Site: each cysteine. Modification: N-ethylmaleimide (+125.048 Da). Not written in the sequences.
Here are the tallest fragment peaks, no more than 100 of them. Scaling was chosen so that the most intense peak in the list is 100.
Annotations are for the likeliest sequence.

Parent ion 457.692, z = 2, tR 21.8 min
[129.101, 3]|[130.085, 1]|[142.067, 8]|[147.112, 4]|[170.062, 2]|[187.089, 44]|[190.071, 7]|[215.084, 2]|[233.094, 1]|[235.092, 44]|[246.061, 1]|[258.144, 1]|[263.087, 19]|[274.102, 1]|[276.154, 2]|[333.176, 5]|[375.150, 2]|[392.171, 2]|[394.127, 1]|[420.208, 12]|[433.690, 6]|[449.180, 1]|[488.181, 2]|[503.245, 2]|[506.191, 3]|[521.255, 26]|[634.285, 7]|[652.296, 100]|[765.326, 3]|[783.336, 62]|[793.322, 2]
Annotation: 147.11 y1 +K, 276.15 y2 +E, 333.18 y3 +G, 420.21 y4 +S, 521.26 y5 +T, 652.30 y6 +M, 783.34 y7 +M, 392.17 y7²⁺, 263.09 b2 +MM, 394.13 b3 +M, 129.10 y1-H2O, 130.09 y1-NH3, 258.14 y2-H2O, 503.25 y5-H2O, 634.29 y6-H2O, 765.33 y7-H2O, 235.09 a2, 449.18 precursor-NH3²⁺, 215.08 internal MT-H2O, 233.09 internal MT, 274.10 internal SGE, 375.15 internal TSGE
Candidate peptides:
#1 MMMTSGEK [almost certain]
Modifications: none; Calculated mass: 913.3707 Da; Share of listed intensity explained: 80%; Bonds covered: 7 of 7; Neutral mass: 913.369 Da; Order not fixed by the main ion series: none

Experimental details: Species in the dataset: Yarrowia lipolytica and Rhodotorula toruloides. Sample conditions: strain: IFO0880; material: cells; method: label-free data-dependent acquisition, Orbitrap Fusion Lumos. Peptides were generated by digestion with trypsin. Fragmentation method: HCD.